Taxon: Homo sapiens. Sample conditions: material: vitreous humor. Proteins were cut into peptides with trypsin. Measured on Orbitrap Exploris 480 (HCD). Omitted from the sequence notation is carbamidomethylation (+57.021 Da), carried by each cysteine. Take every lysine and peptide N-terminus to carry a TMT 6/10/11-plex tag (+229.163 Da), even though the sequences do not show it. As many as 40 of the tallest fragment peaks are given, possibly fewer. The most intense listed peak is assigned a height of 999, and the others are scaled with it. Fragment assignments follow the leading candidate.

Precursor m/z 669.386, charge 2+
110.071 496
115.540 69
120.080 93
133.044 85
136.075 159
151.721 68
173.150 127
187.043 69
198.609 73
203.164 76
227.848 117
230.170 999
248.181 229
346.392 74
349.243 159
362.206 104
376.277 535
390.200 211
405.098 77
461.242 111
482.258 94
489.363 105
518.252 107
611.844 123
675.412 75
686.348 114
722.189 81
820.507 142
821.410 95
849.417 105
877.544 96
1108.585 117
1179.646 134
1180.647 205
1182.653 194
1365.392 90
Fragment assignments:
- 376.28: y1
- 489.36: y2
- 820.51: y5
- 877.54: y6
- 390.20: b1
- 461.24: b2
- 518.25: b3
- 686.35: b5
- 849.42: b6
- 362.21: a1
- 133.04: C(cam) immonium
- 136.08: Y immonium
- 230.17: tag ion
Peptide call: CAGPAYLK, probability 0.99
Formula: C55[13C]8H102N12[15N]2O15S
Calculated mass: 1336.7579 Da
Cleavages seen: 6 of 7
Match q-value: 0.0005
Species: Homo sapiens
Observed mass: 1336.757 Da
Order taken from the database: P4-A5